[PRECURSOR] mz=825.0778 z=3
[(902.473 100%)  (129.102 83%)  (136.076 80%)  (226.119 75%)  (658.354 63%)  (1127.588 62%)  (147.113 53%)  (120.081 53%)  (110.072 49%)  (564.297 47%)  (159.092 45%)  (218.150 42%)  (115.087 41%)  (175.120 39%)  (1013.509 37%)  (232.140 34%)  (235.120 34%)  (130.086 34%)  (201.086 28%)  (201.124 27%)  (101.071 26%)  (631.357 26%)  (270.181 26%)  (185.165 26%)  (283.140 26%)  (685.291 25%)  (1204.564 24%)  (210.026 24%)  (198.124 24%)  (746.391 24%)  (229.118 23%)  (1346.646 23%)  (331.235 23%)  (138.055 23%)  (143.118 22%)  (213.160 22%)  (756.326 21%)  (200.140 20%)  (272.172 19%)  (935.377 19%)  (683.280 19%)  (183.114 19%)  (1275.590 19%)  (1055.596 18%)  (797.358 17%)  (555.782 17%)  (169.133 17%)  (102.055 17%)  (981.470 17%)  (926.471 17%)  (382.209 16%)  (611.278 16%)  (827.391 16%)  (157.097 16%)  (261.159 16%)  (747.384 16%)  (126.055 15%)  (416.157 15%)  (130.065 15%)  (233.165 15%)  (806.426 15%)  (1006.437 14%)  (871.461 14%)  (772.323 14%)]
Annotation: y8 at 902.47; a2 at 129.10; immonium Y at 136.08; internal-PQ at 226.12; y10 at 1127.59; y1 at 147.11; immonium H at 110.07; y10^2 at 564.30; immonium W at 159.09; y2 at 218.15; y9-NH3 at 1013.51; internal-PH at 235.12; y1-NH3 at 130.09; y2-NH3 at 201.12; immonium Q at 101.07; y5 at 631.36; b3 at 270.18; internal-PQG at 283.14; internal-PHTAYD at 685.29; b11 at 1204.56; internal-PQ-CO at 198.12; y6 at 746.39; b13 at 1346.65; y3 at 331.24; y2-H2O at 200.14; b12 at 1275.59; y10-NH3^2 at 555.78; b9 at 926.47; internal-PQGV at 382.21; internal-PQGVN[+0.9840]N at 611.28; b2 at 157.10; internal-N[+0.9840]NW at 416.16
Potential peptides:
#1 VGIYSPHTAYDAAPQGVN[+0.9840]NWLAK [0.95]
Modified residues: deamidation on N18 | Molecular formula: C113H165N29O34 | Monoisotopic mass: 2472.2074 Da | Error: +1.7 ppm | Intensity explained: 61% | Cleavages seen: 12 of 22 | Taxon: Homo sapiens | Order not shown by the fragments: V1-G2, Y4-A9, Y10-D11, P14-Q15, G16-V17, N19-W20

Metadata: organism=Homo sapiens. Conditions of this sample: material: ejaculated spermatozoa. Cleavage enzyme: trypsin. The technique used to fragment the peptides was HCD.